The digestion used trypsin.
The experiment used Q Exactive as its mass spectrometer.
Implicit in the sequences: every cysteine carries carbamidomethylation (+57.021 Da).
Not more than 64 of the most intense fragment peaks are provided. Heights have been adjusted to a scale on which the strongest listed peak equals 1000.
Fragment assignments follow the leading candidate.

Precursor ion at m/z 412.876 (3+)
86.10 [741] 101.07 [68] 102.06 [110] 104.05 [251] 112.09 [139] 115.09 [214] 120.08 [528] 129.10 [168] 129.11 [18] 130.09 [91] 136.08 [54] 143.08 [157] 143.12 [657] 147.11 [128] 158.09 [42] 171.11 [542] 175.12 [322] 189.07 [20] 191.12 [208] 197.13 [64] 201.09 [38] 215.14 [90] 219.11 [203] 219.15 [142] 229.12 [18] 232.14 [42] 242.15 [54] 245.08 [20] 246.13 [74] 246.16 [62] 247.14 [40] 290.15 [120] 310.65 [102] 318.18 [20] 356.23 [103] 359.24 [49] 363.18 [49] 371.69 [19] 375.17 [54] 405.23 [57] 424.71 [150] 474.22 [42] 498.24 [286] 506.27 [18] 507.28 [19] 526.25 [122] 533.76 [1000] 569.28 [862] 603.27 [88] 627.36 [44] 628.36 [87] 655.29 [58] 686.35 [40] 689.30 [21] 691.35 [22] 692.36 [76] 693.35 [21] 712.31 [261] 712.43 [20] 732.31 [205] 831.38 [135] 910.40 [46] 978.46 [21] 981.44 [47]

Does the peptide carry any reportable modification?
The answer is no.

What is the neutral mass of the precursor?
1235.606 Da = 3 × (m/z − 1.00728).

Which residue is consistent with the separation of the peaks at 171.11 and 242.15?
Difference 71.04, in line with alanine (A) (residue mass 71.04).

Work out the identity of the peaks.
175.12 y1
246.13 y3^2+
310.65 y4^2+
375.17 y5^2+
424.71 y6^2+
498.24 y7^2+
533.76 y8^2+
569.28 y9^2+
171.11 b2
242.15 b3
158.09 y1-NH3
474.22 y3-NH3
603.27 y4-NH3
732.31 y5-NH3
831.38 y6-NH3
143.12 a2
115.09 internal AA-CO
143.08 internal AA
191.12 internal AF-CO
219.11 internal AF
219.15 internal FV-CO
229.12 internal VE
247.14 internal FV
290.15 internal AAF
318.18 internal AFV
102.06 imm(E)
112.09 imm(R-NH3)
120.08 imm(F)
129.11 imm(R)

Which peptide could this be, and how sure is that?
VAAFVEECRR (0.99)
Looks chimeric with: LGEYMGR, 2+, precursor 413.20. Ions: y2 232.14, y3 363.18, y4 526.25, y5 655.29, y6 712.31